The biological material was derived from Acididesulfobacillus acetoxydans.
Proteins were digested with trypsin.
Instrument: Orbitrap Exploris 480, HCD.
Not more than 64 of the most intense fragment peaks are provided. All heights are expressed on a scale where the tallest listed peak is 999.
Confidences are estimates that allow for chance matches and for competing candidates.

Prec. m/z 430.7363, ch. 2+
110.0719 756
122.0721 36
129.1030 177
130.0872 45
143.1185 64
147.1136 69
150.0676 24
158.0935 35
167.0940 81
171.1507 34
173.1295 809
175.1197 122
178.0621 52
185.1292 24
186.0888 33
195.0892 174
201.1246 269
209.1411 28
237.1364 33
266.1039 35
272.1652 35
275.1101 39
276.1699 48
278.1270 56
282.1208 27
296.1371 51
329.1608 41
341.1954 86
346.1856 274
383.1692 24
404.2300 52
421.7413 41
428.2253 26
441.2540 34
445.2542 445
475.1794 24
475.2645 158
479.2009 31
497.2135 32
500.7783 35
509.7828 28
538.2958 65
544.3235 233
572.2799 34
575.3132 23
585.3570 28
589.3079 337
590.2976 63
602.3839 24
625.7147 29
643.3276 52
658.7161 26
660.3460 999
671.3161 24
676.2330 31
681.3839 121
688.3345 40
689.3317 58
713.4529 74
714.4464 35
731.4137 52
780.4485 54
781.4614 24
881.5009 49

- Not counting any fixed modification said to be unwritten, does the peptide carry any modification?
  No.

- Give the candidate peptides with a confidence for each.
  SLANAQTR 99%

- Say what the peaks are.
  175.1197 = y1, 276.1699 = y2, 404.2300 = y3, 475.2645 = y4, 589.3079 = y5, 660.3460 = y6, 201.1246 = b2, 272.1652 = b3, 158.0935 = y1-NH3, 572.2799 = y5-NH3, 173.1295 = a2, 185.1292 = LA internal, 186.0888 = AN internal

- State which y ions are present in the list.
  y1, y2, y3, y4, y5 and y6.